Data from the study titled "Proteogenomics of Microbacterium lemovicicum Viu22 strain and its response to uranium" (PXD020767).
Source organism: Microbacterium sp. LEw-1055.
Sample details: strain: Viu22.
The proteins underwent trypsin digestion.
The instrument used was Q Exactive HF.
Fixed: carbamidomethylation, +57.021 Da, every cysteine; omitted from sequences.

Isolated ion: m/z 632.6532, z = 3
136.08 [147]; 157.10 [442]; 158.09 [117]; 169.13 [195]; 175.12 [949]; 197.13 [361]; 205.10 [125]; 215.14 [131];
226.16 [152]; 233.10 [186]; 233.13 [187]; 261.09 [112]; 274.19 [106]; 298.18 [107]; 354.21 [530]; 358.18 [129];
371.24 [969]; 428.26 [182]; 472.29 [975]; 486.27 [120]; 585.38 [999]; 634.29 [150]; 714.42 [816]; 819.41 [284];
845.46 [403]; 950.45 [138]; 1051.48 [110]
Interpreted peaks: immonium Y 136.08, y1-NH3 158.09, int. PV-CO 169.13, y1 175.12, int. PV 197.13, int. MT-CO 205.10, int. LT 215.14, b2 226.16, int. MT 233.10, int. ME 261.09, y2 274.19, int. TPV 298.18, y3-NH3 354.21, int. PPY 358.18, y3 371.24, y4 472.29, b4 486.27, y5 585.38, int. PPYFE 634.29, y6 714.42, b7 819.41, y7 845.46, b8 950.45, b9 1051.48
Shortlist:
1. KPPYFEGMTMELTPVR (prob. 0.99)
Modifications: none
Chemical formula: C86H134N20O24S2
Share of listed intensity explained: 91%
Observed mass: 1894.938 Da